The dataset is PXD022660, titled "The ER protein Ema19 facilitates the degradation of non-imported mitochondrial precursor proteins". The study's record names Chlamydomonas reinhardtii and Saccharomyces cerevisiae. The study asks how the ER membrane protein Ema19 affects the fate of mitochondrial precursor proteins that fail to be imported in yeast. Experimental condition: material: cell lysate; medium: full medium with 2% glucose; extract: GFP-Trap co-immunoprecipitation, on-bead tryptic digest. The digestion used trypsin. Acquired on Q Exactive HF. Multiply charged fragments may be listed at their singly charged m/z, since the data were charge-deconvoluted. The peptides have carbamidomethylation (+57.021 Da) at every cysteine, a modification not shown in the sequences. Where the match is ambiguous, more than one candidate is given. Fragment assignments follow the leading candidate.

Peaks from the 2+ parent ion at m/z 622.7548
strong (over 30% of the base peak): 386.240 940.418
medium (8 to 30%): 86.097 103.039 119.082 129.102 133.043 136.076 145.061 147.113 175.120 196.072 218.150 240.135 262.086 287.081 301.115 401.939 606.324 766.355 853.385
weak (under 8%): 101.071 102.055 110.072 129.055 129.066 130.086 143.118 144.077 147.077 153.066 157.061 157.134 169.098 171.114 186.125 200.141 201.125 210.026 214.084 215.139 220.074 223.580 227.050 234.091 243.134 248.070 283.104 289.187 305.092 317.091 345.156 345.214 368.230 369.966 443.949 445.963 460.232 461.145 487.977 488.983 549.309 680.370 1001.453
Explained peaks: 147.113 y1, 218.150 y2, 289.187 y3, 386.240 y4, 549.309 y5, 606.324 y6, 766.355 y7, 853.385 y8, 940.418 y9, 145.061 b1, 305.092 b2, 129.102 y1-H2O, 130.086 y1-NH3, 200.141 y2-H2O, 201.125 y2-NH3, 368.230 y4-H2O, 287.081 b2-H2O, 461.145 b4-H2O, 169.098 int(PA), 220.074 int(CS-CO), 240.135 int(PAA), 248.070 int(CS), 133.043 immonium C(cam), 136.076 immonium Y
Best hit: (carb)-TCSSCGYPAAK
Match probability: 90%
Chemical formula: C49H77N15O19S2 | Mass error: -0.9 ppm | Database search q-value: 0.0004 | Protein match: Large ribosomal subunit protein eL37A (RPL37A, P49166) | Measured neutral mass: 1243.495 Da | Residues whose order the peaks leave open: none